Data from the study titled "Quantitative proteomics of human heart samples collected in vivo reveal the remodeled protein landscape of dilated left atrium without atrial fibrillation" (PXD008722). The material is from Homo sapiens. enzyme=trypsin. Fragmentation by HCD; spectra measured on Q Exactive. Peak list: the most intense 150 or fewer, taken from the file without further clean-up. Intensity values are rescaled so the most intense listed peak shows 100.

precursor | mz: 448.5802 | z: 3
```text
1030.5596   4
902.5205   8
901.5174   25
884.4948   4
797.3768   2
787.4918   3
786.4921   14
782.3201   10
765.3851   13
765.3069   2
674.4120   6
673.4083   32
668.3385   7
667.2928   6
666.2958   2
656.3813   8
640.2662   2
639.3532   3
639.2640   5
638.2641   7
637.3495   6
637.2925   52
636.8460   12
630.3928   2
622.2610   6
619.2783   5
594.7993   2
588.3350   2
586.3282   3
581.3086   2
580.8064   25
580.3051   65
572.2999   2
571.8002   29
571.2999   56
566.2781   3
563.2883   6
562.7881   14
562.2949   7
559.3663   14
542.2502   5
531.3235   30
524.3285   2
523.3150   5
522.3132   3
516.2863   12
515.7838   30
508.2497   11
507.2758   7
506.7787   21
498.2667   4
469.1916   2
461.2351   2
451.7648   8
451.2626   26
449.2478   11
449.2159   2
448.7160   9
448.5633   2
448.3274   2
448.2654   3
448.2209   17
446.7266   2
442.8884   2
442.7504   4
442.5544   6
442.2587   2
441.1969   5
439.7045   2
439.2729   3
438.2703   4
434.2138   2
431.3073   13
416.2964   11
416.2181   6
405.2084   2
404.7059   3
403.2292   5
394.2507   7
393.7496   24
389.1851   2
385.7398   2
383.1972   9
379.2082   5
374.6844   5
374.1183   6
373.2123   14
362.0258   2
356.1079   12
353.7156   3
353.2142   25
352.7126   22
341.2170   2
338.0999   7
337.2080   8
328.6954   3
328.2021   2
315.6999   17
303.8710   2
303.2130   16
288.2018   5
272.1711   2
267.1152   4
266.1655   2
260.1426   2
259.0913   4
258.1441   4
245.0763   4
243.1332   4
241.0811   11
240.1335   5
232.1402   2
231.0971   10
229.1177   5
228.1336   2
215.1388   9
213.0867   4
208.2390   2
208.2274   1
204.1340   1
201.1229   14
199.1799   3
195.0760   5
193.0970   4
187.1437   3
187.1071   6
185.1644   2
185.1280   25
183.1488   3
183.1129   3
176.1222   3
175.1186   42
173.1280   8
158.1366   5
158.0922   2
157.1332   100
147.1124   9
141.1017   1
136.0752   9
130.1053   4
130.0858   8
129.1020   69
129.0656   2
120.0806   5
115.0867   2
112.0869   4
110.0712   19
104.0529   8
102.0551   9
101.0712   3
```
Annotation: 175.12 [y1], 303.21 [y2], 431.31 [y3], 559.37 [y4], 673.41 [y5], 337.21 [y5^2], 786.49 [y6], 393.75 [y6^2], 901.52 [y7], 451.26 [y7^2], 1030.56 [y8], 515.78 [y8^2], 580.31 [y9^2], 636.85 [y10^2], 185.13 [b2], 158.09 [y1-NH3], 656.38 [y5-NH3], 328.70 [y5-NH3^2], 884.49 [y7-NH3], 442.26 [y7-H2O^2], 442.75 [y7-NH3^2], 506.78 [y8-H2O^2], 571.30 [y9-H2O^2], 157.13 [a2], 201.12 [int(DL-CO)], 215.14 [int(LE-CO)], 228.13 [int(LN)], 229.12 [int(DL)], 231.10 [int(EE-CO)], 241.08 [int(EE-H2O)], 243.13 [int(LE)], 245.08 [int(ED)], 259.09 [int(EE)], 356.11 [int(EED-H2O)], 374.12 [int(EED)], 101.07 [imm. Q], 102.06 [imm. E], 112.09 [imm. R-NH3], 158.14 [a2 iso1], 176.12 [y1 iso1], 394.25 [y6^2 iso1], 451.76 [y7^2 iso1], 507.28 [y8-H2O^2 iso1], 516.29 [y8^2 iso1], 571.80 [y9-H2O^2 iso1], 572.30 [y9-H2O^2 iso2], 580.81 [y9^2 iso1], 581.31 [y9^2 iso2], 637.35 [y10^2 iso1], 674.41 [y5 iso1], 787.49 [y6 iso1], 902.52 [y7 iso1]
Top candidate: ALEEDLNQKKR
Reliability: 0.99
Alternatives: -
Elemental formula: C56H98N18O20; Calculated monoisotopic mass: 1342.7205 Da; Intensity explained: 54%; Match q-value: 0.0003; Stretches of unproven order: none